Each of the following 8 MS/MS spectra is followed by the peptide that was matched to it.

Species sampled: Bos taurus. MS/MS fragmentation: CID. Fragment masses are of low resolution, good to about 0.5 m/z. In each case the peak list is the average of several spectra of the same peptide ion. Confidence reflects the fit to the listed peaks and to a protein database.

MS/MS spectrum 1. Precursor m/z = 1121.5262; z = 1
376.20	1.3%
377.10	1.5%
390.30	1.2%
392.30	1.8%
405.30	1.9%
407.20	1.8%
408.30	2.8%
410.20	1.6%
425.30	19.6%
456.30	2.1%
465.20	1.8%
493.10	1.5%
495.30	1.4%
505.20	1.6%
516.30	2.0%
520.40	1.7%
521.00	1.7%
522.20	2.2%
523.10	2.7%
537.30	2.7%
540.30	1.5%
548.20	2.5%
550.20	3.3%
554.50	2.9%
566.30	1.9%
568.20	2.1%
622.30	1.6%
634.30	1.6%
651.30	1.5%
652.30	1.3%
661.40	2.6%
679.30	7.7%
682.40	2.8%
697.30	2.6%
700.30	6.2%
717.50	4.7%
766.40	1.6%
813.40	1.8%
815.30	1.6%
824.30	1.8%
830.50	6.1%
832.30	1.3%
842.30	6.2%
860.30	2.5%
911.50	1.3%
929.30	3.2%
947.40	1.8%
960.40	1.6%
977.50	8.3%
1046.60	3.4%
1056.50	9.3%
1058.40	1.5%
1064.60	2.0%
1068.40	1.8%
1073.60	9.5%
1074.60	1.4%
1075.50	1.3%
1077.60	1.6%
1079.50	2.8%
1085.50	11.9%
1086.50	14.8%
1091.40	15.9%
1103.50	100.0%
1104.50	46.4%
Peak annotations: 425.30 -> y3, 830.50 -> y6, 977.50 -> y7, 1103.50 -> prec-H2O
What it could be:
1. GSFLYEYSR | 99%
Cleavages seen: 3 of 8
Source protein: Albumin (ALB, P02769)
Taxon: Bos taurus

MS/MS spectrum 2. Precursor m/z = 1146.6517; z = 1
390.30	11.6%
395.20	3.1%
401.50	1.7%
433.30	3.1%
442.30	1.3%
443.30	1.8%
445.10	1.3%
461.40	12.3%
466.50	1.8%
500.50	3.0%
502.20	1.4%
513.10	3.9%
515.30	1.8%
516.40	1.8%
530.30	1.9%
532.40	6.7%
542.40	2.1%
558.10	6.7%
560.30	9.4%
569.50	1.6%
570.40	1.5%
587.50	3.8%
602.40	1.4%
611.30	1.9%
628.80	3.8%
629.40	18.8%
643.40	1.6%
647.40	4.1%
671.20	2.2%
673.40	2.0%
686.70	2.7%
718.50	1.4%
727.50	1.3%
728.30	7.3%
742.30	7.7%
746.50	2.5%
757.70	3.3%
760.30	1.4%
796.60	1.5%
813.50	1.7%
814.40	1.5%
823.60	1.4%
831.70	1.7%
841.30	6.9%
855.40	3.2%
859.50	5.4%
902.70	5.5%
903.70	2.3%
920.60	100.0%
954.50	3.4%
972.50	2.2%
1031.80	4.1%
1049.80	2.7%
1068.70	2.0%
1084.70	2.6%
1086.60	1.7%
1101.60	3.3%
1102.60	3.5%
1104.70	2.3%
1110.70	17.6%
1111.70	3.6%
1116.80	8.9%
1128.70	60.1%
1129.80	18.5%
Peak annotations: 390.30 -> b3, 461.40 -> b4, 542.40 -> b5-H2O, 560.30 -> b5, 587.50 -> y5, 629.40 -> b6-H2O, 920.60 -> y8, 1128.70 -> prec-H2O
What it could be:
1. PEYAVSVLLR | 99%
Cleavages seen: 4 of 9
Source protein: Albumin (ALB, P02769)
Taxon: Bos taurus

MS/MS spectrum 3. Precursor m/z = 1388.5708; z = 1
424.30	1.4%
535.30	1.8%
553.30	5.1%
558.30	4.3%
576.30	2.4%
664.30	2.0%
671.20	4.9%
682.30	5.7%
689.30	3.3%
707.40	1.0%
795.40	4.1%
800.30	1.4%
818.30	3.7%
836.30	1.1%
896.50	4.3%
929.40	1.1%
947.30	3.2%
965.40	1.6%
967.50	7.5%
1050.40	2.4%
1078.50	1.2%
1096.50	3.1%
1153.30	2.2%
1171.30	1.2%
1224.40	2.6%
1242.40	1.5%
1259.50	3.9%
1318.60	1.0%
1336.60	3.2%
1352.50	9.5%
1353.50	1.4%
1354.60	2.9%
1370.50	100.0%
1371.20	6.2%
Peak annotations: 576.30 -> b5-H2O, 682.30 -> y6, 689.30 -> b6-H2O, 795.40 -> y7, 818.30 -> b7-H2O, 896.50 -> y8, 967.50 -> y9, 1050.40 -> b9-H2O, 1096.50 -> y10, 1224.40 -> b11-H2O, 1370.50 -> prec-H2O
What it could be:
1. EYEATLEECCAK | 99%
Cleavages seen: 5 of 11
Source protein: Albumin (ALB, P02769)
Taxon: Bos taurus

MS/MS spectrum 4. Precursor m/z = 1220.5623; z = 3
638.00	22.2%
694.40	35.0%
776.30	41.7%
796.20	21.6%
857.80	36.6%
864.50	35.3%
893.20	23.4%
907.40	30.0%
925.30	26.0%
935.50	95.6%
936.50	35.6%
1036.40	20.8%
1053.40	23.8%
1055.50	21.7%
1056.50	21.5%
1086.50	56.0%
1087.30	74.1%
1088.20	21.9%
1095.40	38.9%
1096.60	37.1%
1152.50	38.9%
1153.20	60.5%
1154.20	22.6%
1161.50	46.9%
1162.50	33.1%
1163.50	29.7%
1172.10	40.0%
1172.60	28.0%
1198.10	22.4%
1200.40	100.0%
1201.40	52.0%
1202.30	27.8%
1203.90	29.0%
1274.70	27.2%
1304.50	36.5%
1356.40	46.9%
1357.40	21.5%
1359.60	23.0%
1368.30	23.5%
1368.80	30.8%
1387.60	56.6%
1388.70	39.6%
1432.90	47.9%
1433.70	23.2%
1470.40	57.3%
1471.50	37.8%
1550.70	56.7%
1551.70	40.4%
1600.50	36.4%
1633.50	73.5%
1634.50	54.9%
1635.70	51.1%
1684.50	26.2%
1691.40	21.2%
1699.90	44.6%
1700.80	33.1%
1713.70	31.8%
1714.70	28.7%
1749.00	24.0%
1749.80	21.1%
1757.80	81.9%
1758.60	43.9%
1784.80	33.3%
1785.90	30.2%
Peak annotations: 638.00 -> b10^2, 694.40 -> b11^2, 796.20 -> y7, 864.50 -> b6, 893.20 -> b14^2, 925.30 -> y8, 935.50 -> b7, 936.50 -> b7 13C, 1036.40 -> y26^3 or y9-NH3, 1053.40 -> y9, 1055.50 -> y18^2, 1095.40 -> b17^2, 1152.50 -> b18^2, 1161.50 -> b9, 1162.50 -> b9 13C, 1172.10 -> b29^3 or b19-H2O^2, 1200.40 -> y10, 1201.40 -> y10 13C, 1274.70 -> b10, 1304.50 -> b21^2, 1356.40 -> y12, 1357.40 -> y12 13C, 1368.30 -> b22^2, 1387.60 -> b11, 1388.70 -> b11 13C, 1432.90 -> b23^2, 1470.40 -> y13, 1471.50 -> y13 13C, 1550.70 -> b12, 1551.70 -> b12 13C, 1633.50 -> y14, 1634.50 -> y14 13C, 1699.90 -> b28^2, 1713.70 -> b13, 1714.70 -> b13 13C, 1784.80 -> b14, 1785.90 -> b14 13C
What it could be:
1. RHPYFYAPELLYYANKYNGVFQECCQAEDK | 99%
Cleavages seen: 16 of 29
Source protein: Albumin (ALB, P02769)
Taxon: Bos taurus

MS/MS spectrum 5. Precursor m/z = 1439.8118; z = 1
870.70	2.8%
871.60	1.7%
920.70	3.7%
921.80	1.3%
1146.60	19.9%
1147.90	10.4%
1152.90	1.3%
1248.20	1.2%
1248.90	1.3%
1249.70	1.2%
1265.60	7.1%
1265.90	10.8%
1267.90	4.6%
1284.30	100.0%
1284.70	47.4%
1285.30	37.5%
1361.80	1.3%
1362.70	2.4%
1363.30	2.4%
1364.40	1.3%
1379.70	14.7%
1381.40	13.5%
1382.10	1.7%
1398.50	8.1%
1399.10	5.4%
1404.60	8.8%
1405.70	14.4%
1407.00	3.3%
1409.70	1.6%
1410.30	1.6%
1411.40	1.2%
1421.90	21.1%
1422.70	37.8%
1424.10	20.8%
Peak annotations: 920.70 -> y8, 921.80 -> y8 13C, 1146.60 -> y10, 1265.90 -> b11 or y11-H2O, 1421.90 -> prec-H2O, 1422.70 -> prec-NH3
What it could be:
1. RHPEYAVSVLLR | 90%
Cleavages seen: 2 of 11
Source protein: Albumin (ALB, P02769)
Taxon: Bos taurus

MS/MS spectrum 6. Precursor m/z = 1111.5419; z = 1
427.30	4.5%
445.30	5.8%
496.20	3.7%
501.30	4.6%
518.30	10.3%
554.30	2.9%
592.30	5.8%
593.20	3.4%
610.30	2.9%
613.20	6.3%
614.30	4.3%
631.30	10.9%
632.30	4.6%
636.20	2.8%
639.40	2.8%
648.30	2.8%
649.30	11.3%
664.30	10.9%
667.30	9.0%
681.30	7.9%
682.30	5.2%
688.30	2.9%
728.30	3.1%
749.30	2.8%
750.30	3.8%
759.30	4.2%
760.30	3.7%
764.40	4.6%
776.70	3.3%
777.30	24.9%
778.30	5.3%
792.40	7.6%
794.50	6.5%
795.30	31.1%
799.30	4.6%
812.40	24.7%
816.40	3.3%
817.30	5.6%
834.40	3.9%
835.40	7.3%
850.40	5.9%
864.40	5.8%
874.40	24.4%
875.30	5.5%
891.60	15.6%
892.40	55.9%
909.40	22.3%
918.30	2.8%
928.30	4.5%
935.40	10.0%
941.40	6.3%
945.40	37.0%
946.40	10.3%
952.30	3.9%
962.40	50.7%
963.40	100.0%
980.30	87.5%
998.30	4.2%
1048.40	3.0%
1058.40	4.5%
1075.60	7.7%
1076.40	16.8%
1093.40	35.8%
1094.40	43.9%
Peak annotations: 649.30 -> b6-H2O or y6, 667.30 -> b6, 777.30 -> b7-H2O, 778.30 -> b7-H2O 13C, 795.30 -> b7, 812.40 -> y7, 892.40 -> b8-NH3, 909.40 -> b8, 962.40 -> b9-H2O, 963.40 -> b9-NH3, 980.30 -> b9, 1093.40 -> prec-H2O
What it could be:
1. LGEYGFQNAL | 98%
Cleavages seen: 5 of 9
Source protein: Albumin (ALB, P02769)
Taxon: Bos taurus

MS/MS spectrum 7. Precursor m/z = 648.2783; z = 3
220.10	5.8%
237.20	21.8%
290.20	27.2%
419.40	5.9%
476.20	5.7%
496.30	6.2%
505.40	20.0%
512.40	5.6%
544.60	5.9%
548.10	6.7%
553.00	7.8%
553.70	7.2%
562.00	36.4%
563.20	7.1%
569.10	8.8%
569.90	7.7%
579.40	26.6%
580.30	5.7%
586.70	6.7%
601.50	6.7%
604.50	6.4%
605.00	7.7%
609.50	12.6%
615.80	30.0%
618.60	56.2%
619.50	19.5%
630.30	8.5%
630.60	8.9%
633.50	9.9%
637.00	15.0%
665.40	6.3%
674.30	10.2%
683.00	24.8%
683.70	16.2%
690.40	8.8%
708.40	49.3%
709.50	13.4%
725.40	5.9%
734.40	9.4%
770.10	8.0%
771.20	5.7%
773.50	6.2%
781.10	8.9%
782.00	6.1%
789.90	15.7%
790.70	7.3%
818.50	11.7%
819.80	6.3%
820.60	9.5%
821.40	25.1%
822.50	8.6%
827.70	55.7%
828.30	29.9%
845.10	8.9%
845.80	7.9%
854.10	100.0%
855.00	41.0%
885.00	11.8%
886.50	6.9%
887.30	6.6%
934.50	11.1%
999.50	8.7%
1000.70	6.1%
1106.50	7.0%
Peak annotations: 237.20 -> b2, 290.20 -> y2, 419.40 -> b7^2, 476.20 -> y4, 496.30 -> b9-H2O^2, 505.40 -> b9^2, 562.00 -> b10^2, 579.40 -> y5 or b5-H2O, 609.50 -> b11-H2O^2 or y16-H2O^3, 618.60 -> b11^2, 683.00 -> b12^2, 690.40 -> y6-H2O, 708.40 -> y6, 709.50 -> y6 13C, 734.40 -> b13^2, 770.10 -> b14^2, 781.10 -> y14-H2O^2, 789.90 -> y14^2, 818.50 -> b15-H2O^2, 821.40 -> y7, 822.50 -> y7 13C, 827.70 -> b15^2, 845.10 -> y15-H2O^2, 854.10 -> y15^2, 885.00 -> b16^2, 934.50 -> y8, 1106.50 -> y10
What it could be:
1. VHKECCHGDLLECADDR | 99%
Cleavages seen: 11 of 16
Source protein: Albumin (ALB, P02769)
Taxon: Bos taurus

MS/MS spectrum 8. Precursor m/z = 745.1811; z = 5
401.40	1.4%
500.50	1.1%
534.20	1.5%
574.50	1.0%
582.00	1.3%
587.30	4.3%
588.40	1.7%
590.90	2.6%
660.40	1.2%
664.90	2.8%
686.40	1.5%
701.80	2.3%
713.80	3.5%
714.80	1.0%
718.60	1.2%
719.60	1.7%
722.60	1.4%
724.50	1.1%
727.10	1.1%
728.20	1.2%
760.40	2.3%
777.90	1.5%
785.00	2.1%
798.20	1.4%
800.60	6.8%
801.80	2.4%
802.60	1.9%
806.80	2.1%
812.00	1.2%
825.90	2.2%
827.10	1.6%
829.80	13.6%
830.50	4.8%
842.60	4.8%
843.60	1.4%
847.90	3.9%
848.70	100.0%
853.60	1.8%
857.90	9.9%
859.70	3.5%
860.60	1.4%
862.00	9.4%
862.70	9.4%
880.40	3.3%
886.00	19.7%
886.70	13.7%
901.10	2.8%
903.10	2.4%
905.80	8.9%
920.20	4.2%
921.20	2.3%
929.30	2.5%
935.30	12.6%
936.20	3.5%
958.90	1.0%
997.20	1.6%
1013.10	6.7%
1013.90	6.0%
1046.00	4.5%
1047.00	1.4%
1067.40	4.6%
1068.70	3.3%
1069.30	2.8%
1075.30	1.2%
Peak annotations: 587.30 -> y5, 588.40 -> y5 13C, 886.00 -> y22^3 or b22-H2O^3, 920.20 -> b8, 921.20 -> b8 13C, 1067.40 -> b9
What it could be:
1. NYQEAKDAFLGSFLYEYSRRHPEYAVSVLLR | 90%
Cleavages seen: 3 of 30
Source protein: Albumin (ALB, P02769)
Taxon: Bos taurus